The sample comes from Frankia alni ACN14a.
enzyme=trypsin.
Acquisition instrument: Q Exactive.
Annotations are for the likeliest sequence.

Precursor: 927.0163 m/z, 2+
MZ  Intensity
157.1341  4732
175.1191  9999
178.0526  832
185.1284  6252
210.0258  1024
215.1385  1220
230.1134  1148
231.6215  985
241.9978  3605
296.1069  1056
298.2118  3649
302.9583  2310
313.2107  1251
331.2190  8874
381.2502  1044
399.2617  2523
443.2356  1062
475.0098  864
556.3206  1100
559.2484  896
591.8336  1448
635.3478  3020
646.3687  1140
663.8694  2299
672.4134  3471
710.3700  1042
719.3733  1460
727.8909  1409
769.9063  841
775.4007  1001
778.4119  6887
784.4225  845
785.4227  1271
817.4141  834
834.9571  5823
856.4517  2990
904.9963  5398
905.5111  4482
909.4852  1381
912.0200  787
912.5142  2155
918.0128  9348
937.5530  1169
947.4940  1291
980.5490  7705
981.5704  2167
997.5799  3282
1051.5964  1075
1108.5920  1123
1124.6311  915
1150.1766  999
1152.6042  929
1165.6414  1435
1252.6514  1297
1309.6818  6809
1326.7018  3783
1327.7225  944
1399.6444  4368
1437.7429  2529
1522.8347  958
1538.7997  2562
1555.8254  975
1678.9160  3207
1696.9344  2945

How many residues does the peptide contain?
18 amino acid residues.

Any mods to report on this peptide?
No, nothing to report.

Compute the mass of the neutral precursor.
The expression (m/z − 1.00728) × 2 evaluates to 1852.018 Da.

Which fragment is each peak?
y1 at 175.1191, y2 at 331.2190, y5 at 672.4134, y8 at 997.5799, y11 2+ at 591.8336, y12 2+ at 635.3478, y13 at 1326.7018, y13 2+ at 663.8694, y14 2+ at 727.8909, y15 at 1555.8254, y15 2+ at 778.4119, y16 2+ at 834.9571, b2 at 185.1284, b3 at 298.2118, b4 at 399.2617, b9 at 785.4227, b10 at 856.4517, b16 at 1522.8347, b17 at 1678.9160, y2-H2O at 313.2107, y3-NH3 at 443.2356, y4-NH3 at 556.3206, y6-NH3 at 784.4225, y8-NH3 at 980.5490, y9-NH3 at 1051.5964, y10-NH3 at 1108.5920, y11-NH3 at 1165.6414, y12-NH3 at 1252.6514, y13-NH3 at 1309.6818, y14-NH3 at 1437.7429, y14-NH3 2+ at 719.3733, y15-NH3 at 1538.7997, y15-NH3 2+ at 769.9063, b4-H2O at 381.2502, a2 at 157.1341, parent-H2O 2+ at 918.0128, internal IT at 215.1385, internal TQ at 230.1134

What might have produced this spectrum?
AIITQGSGGAPVEVIERR
Chance of being right: 99%
Lower-ranked matches: none in contention

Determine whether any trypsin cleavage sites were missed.
missed=1; after R17.

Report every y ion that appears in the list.
y1, y2, y5, y8, y11, y12, y13, y14, y15 and y16.

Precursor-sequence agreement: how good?
Against the calculated m/z of 927.0156, the error is +0.7 ppm.